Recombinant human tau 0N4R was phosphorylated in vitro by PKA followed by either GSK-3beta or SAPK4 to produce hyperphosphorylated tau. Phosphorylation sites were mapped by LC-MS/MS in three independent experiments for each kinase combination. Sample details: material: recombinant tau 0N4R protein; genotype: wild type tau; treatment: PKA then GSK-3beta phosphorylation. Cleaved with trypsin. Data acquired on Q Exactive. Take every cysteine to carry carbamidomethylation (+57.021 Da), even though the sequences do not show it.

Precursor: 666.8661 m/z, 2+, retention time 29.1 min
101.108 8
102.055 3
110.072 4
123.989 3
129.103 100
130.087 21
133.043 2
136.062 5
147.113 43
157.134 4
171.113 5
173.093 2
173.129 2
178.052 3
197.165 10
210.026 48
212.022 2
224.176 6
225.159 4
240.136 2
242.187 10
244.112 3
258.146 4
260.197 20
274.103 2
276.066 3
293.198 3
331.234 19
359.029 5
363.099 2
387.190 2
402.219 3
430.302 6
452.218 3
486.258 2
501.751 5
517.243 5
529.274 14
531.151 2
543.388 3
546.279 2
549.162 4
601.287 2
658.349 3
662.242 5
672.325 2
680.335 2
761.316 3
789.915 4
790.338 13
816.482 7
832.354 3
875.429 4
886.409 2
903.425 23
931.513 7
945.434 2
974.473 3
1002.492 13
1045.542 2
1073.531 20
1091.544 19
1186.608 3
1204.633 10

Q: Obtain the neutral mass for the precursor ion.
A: Applying (m/z − 1.00728) × 2 yields 1331.718 Da.

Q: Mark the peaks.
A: 147.113 -> y1+ +K, 260.197 -> y2+ +I, 331.234 -> y3+ +A, 430.302 -> y4+ +V, 543.388 -> y5+ +L, 816.482 -> y8+ +SGE, 931.513 -> y9+ +D, 1091.544 -> y10+ +C, 546.279 -> y10++, 1204.633 -> y11+ +L, 242.187 -> b2+ +KL, 402.219 -> b3+ +C, 517.243 -> b4+ +D, 790.338 -> b7+ +SGE, 903.425 -> b8+ +L, 452.218 -> b8++, 1002.492 -> b9+ +V, 501.751 -> b9++, 1073.531 -> b10+ +A, 1186.608 -> b11+ +I, 129.103 -> y1-H2O+, 130.087 -> y1-NH3+, 224.176 -> b2-H2O+, 225.159 -> b2-NH3+, 886.409 -> b8-NH3+, 101.108 -> a1+, 875.429 -> a8+, 1045.542 -> a10+, 658.349 -> p-NH3++, 171.113 -> int. VA, 274.103 -> int. SGE, 276.066 -> int. CD, 363.099 -> int. CDS, 387.190 -> int. SGEL, 102.055 -> imm(E), 133.043 -> imm(C(cam))

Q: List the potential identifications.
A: KLCDSGELVAIK - 99%

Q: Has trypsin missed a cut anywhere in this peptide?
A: 1, on the C-terminal side of K1.

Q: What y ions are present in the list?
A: y1, y2, y3, y4, y5, y8, y9, y10 and y11.

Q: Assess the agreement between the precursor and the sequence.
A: m/z calculated: 666.8632. Resulting error: +4.3 ppm.